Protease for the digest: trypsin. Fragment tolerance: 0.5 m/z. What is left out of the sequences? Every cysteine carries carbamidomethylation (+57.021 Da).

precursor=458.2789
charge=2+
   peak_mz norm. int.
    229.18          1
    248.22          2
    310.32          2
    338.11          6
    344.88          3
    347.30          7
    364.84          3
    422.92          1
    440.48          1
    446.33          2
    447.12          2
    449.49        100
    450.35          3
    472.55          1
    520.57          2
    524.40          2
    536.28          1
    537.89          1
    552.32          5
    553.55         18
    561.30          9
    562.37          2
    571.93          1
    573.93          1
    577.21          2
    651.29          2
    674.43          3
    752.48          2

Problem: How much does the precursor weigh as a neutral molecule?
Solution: First m/z − 1.00728, then × 2: 914.543 Da.

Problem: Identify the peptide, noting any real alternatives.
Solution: QLIDVVTK [very high, 99%]

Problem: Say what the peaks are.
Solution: 248.22 y2+, 347.30 y3+, 446.33 y4+, 449.49 p-H2O++, 552.32 b5-NH3+, 561.30 y5+, 562.37 y5+ isotope, 651.29 b6-NH3+, 674.43 y6+

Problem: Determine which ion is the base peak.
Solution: m/z 449.49: p-H2O++, the whole peptide after loss of water.

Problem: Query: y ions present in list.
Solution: y2, y3, y4, y5 and y6.

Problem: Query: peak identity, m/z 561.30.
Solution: The peak at m/z 561.30 comes from y5+, that is, the last 5 residues (DVVTK), charge 1+.